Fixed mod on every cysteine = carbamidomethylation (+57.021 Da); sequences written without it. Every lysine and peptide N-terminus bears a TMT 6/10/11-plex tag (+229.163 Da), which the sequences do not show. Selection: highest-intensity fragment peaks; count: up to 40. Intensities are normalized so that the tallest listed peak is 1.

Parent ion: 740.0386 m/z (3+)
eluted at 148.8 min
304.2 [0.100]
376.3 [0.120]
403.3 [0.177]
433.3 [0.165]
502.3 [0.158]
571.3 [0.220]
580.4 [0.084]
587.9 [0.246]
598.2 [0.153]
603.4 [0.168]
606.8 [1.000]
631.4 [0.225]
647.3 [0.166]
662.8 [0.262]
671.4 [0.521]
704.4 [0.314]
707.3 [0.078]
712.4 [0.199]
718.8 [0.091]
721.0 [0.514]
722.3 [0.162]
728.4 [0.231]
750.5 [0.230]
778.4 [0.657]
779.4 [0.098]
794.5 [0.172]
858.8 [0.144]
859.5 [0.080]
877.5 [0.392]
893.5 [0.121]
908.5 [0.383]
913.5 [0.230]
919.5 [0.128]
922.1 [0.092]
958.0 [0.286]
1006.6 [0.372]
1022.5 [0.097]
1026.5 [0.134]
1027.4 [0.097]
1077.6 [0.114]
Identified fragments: 304.2 is y2, 403.3 is y3, 502.3 is y4, 631.4 is y5, 778.4 is y6, 877.5 is y7, 1006.6 is y8, 1077.6 is y9, 603.4 is b4, 750.5 is b5, 913.5 is b6, 571.3 is b8²⁺, 606.8 is b9²⁺, 671.4 is b10²⁺, 721.0 is b11²⁺, 794.5 is b12²⁺, 858.8 is b13²⁺, 908.5 is b14²⁺, 958.0 is b15²⁺, 1022.5 is b16²⁺, 859.5 is y7-H2O, 779.4 is y6+i
Possible peptides:
- NSTAFYNNAEVFEVVER 99%
Precursor error: +1.6 ppm | Explained intensity: 69% | Bond coverage: 12 of 16 | Organism: Homo sapiens | Precursor neutral mass: 2217.094 Da | Order not fixed by the main ion series: N1-A4

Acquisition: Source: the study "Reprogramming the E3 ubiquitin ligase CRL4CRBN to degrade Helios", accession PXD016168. The sample derives from Homo sapiens. Experimental condition: run type: fraction series; strain: Jurkat; material: cells; health: T-cell acute lymphoblastic leukemia cell line; time: 4 hours; tmt channels: vehicle (DMSO) x3, ALV1 1 µM, ALV2 1 µM; fraction: 9. Protease used: trypsin. The instrument in this experiment was Orbitrap Fusion Lumos; ions were fragmented by CID. Fragment tolerance: 0.5 m/z.